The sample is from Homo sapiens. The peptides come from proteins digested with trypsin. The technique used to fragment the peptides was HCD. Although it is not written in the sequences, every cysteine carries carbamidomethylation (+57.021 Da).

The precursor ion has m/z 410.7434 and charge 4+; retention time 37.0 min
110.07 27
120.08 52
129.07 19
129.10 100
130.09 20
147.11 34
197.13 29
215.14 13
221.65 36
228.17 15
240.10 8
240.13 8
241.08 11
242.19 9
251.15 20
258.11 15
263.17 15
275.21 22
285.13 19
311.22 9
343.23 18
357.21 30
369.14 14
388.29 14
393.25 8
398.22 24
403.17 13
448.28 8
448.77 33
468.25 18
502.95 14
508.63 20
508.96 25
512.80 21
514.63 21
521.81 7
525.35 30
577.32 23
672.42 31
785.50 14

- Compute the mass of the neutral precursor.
  By the relation M = (m/z − 1.00728) × 4, M is 1638.944 Da.

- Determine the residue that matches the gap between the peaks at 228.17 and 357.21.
  The spacing of 129.04 matches glutamate (E), whose residue mass is 129.04.

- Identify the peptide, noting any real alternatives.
  VKEIQEQLFHIKK
Confidence: 99%

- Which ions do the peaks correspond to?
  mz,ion
110.07,imm. H
120.08,imm. F
129.10,y1-H2O
130.09,y1-NH3
147.11,y1
228.17,b2
240.10,int(QE-H2O)
242.19,int(IK)
251.15,int(HI)
258.11,int(QE)
263.17,y4++
275.21,y2
285.13,int(FH)
357.21,b3
388.29,y3
393.25,y6++
398.22,int(LFH)
448.77,y7-NH3++
512.80,y8-H2O++
521.81,y8++
525.35,y4
577.32,y9-NH3++
672.42,y5
785.50,y6

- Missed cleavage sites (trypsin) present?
  Yes, 2; the enzyme did not cut after K2 and K12.

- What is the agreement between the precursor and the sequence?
  Against the calculated m/z of 410.7437, the error is -0.8 ppm.

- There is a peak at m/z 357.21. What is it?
  The ion b3 gives the peak at m/z 357.21; it corresponds to the first 3 residues (VKE), charge 1+.